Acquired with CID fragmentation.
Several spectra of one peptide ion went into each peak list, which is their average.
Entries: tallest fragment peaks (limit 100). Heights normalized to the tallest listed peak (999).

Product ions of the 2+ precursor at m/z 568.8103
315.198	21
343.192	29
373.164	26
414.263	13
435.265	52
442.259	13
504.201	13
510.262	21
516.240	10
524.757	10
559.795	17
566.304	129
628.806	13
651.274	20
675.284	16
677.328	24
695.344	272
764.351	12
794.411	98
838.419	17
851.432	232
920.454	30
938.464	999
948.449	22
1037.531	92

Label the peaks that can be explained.
  315.198 a4
  343.192 b4
  373.164 int(SGVE)
  414.263 a5
  435.265 y3
  442.259 b5
  510.262 y9-H2O++
  559.795 p-H2O++
  566.304 y4
  677.328 y5-H2O
  695.344 y5
  794.411 y6
  851.432 y7
  920.454 y8-H2O
  938.464 y8
  1037.531 y9

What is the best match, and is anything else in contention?
VVSGVEMFIR
Posterior probability: 0.99

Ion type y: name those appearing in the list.
y3, y4, y5, y6, y7, y8 and y9.

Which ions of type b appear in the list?
b4 and b5.

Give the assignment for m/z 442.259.
At m/z 442.259 the ion is b5, which denotes the first 5 residues (VVSGV), charge 1+.

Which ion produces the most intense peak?
m/z 938.464 represents y8, namely the last 8 residues (SGVEMFIR), charge 1+.